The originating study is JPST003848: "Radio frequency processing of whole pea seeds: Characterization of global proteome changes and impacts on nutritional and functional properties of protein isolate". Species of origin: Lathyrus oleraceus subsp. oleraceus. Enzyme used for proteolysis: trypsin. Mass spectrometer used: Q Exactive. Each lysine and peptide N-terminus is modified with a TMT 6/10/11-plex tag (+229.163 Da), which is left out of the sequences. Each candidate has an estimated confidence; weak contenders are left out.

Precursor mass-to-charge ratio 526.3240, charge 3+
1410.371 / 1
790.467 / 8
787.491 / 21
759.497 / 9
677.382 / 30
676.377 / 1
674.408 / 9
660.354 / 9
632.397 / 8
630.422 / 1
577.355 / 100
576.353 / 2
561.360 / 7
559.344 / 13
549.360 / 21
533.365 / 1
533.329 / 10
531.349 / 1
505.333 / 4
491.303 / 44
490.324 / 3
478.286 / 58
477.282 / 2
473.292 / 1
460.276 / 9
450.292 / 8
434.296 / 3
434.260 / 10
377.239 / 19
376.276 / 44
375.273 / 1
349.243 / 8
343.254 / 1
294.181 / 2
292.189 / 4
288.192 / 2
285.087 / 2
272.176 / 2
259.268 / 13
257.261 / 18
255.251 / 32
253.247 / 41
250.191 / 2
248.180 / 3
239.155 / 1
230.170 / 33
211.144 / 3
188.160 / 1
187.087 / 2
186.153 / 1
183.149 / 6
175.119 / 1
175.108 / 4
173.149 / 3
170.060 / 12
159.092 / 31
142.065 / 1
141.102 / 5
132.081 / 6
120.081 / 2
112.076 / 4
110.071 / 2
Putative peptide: FTVPILWDK (confidence 99%)
Modifications: only the fixed ones | Elemental formula: C72[13C]8H123N13[15N]2O17 | Calculated mass: 1575.9430 Da | Cleavages seen: 8 of 8 | Species: Pisum sativum | Precursor neutral mass: 1575.950 Da | Order not fixed by the main ion series: none
Peak assignments:
577.355 b3
478.286 b2
491.303 y2
376.276 y1
230.170 tag ion
159.092 imm(W)
677.382 y3
549.360 a3
787.491 b5
377.239 b1
559.344 b3-H2O
674.408 b4
759.497 a5
660.354 y3-NH3
460.276 b2-H2O
790.467 y4
450.292 a2
349.243 a1
183.149 int. PI-CO
211.144 int. PI
120.081 imm(F)
473.292 y2-H2O